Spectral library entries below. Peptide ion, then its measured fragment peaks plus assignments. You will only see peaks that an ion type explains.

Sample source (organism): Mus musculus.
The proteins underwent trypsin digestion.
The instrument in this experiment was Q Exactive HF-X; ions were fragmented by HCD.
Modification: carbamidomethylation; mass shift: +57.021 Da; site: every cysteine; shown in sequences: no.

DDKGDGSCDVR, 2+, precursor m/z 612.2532
(158.093 2) y1-NH3
(175.119 11) y1
(203.066 3) a2
(231.061 3) b2
(244.130 5) internal-DK
(257.161 2) y2-NH3
(274.188 100) y2
(301.152 4) internal-DKG
(341.146 7) b3-H2O
(359.155 3) b3
(389.214 3) y3
(398.169 6) b4-H2O
(416.178 10) b4
(488.218 2) y9-H2O²⁺
(488.716 4) y9-NH3²⁺
(497.225 39) y9²⁺
(513.196 2) b5-H2O
(531.205 13) b5
(545.733 3) y10-H2O²⁺
(549.247 4) y4
(554.739 28) y10²⁺
(588.224 1) b6
(603.245 14) p-H2O²⁺
(636.277 5) y5
(675.265 2) b7
(693.299 32) y6
(808.326 19) y7
(835.289 5) b8
(847.341 2) y8-H2O
(848.327 2) y8-NH3
(865.348 89) y8
(932.302 4) b9-H2O
(950.317 24) b9
Confidence: almost certain, 99%